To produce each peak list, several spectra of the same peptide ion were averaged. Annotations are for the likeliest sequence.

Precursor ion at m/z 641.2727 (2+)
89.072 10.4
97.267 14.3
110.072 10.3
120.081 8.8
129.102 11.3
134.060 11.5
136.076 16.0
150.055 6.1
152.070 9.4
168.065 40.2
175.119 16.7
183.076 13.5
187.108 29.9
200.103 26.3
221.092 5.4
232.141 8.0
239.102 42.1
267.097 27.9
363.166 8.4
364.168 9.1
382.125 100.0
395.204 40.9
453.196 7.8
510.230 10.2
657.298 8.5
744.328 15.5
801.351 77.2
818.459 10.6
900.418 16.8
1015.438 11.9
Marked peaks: y1 175.12, y2 232.14, y3 395.20, y4 510.23, y5 657.30, y6 744.33, y7 801.35, y8 900.42, y9 1015.44, b2 267.10, b3 382.13, a1 168.07, a2 239.10, int(YG) 221.09, immonium F 120.08, immonium Y 136.08
Possible peptides:
1) Y[Dioxidation]ADVGSFDYGR: 99%
Mods: dioxidation on Y1

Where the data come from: In terms of species, the sample is from Escherichia coli. Fragmentation used: HCD.